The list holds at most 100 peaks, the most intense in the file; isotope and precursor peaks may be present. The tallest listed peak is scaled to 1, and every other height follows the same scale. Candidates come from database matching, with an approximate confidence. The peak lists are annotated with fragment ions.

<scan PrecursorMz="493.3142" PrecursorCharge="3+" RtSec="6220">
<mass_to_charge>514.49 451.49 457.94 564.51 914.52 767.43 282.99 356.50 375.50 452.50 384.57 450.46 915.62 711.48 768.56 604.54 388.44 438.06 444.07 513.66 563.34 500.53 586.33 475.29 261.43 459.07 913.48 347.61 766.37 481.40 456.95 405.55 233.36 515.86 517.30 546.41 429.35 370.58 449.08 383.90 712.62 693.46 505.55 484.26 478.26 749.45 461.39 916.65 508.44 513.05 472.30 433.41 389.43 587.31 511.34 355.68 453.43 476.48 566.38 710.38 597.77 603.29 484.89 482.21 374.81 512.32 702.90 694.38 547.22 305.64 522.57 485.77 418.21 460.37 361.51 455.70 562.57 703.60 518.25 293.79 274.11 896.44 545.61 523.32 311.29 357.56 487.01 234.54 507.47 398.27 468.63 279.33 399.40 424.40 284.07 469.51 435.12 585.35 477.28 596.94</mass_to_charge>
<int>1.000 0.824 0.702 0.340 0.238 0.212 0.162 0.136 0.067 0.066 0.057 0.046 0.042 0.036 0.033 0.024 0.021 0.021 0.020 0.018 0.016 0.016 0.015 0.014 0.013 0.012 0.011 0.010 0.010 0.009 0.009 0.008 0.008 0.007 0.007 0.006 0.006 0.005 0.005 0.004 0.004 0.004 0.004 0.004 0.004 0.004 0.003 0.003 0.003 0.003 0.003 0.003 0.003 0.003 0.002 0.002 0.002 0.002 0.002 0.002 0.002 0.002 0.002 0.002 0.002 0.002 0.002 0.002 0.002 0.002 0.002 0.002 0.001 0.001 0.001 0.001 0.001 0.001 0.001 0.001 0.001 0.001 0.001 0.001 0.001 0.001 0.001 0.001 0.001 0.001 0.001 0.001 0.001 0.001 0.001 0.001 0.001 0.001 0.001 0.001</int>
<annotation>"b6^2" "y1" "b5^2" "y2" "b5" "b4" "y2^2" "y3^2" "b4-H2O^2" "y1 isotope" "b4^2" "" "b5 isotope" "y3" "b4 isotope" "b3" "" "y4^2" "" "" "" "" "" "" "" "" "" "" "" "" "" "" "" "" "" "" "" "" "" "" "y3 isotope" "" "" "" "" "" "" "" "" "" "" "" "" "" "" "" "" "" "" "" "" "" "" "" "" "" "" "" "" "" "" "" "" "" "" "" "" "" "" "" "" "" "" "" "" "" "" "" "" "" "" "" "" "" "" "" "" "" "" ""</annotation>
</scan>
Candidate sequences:
#1 [+304.2071]-LVSYFIK[+304.2071], high, 98%
PTMs: a TMTpro tag on the N-terminus and a TMTpro tag on K7
Molecular formula: C60[13C]14H118N10[15N]4O16
Calculated mass: 1476.9201 Da
Mass error: +0.4 ppm
Share of listed intensity explained: 91%
Cleavages seen: 4 of 6
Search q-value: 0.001
Protein match: Uridine phosphorylase 1 (UPP1, Q16831)
Position in protein: 298-304
Precursor neutral mass: 1476.921 Da
Order not fixed by the main ion series: L1-S3

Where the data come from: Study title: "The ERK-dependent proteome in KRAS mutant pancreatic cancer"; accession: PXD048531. This one is from Homo sapiens. Sample conditions: material: cultured cells; health: pancreatic ductal adenocarcinoma (KRAS mutant); extract: total peptides (global proteome); multiplexed conditions: SCH772984 1 uM vs vehicle (DMSO), 1 h and 24 h; fraction: 16. Digestion protease: trypsin. Tandem mass spectra were obtained on Orbitrap Fusion Lumos by means of CID fragmentation. Low-resolution MS/MS; allow 0.5 m/z on fragment masses.